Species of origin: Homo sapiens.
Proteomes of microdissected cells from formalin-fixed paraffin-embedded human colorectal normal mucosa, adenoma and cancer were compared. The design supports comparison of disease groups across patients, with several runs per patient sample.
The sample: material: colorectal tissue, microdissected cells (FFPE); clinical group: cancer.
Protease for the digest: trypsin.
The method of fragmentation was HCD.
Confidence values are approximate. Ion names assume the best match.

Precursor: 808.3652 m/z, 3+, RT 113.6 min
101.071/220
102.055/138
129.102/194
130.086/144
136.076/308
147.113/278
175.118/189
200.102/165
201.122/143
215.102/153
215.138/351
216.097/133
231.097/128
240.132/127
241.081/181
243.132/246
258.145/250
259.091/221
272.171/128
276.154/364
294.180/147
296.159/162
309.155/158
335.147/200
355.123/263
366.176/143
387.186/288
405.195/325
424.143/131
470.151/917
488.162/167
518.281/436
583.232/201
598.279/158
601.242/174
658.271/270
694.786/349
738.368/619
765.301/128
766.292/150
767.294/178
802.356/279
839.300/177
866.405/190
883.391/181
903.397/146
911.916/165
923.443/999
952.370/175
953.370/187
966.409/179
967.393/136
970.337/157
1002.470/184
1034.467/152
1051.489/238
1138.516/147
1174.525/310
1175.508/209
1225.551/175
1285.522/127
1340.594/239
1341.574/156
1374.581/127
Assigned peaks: 101.071 = imm Q; 102.055 = a1; 129.102 = y1-H2O; 130.086 = y1-NH3; 136.076 = imm Y; 147.113 = y1; 201.122 = int. TV; 215.102 = int. VD; 215.138 = int. LE-CO; 216.097 = int. SQ; 231.097 = a2; 241.081 = b2-H2O; 243.132 = int. LE; 258.145 = y2-H2O; 259.091 = b2; 276.154 = y2; 355.123 = b3-H2O; 387.186 = y3-H2O; 405.195 = y3; 470.151 = b4-H2O; 488.162 = b4; 518.281 = y4; 583.232 = b5-H2O; 601.242 = b5; 658.271 = b6; 738.368 = y6; 802.356 = precursor-H2O+++; 883.391 = b9; 903.397 = y18-NH3++; 911.916 = y18++; 923.443 = y8; 966.409 = b10-H2O; 967.393 = b10-NH3; 1034.467 = y9-NH3; 1051.489 = y9; 1138.516 = y10; 1225.551 = y11; 1340.594 = y12
Potential peptides: {"EENDLGPAGTVDSSQGQGYLEEK": 0.99}
Theoretical neutral mass: 2422.0772 Da
Precursor error: -1.4 ppm
Protein match: Solute carrier family 52, riboflavin transporter, member 3 (SLC52A3, Q9NQ40)
Position in protein: 269-291
Organism: Homo sapiens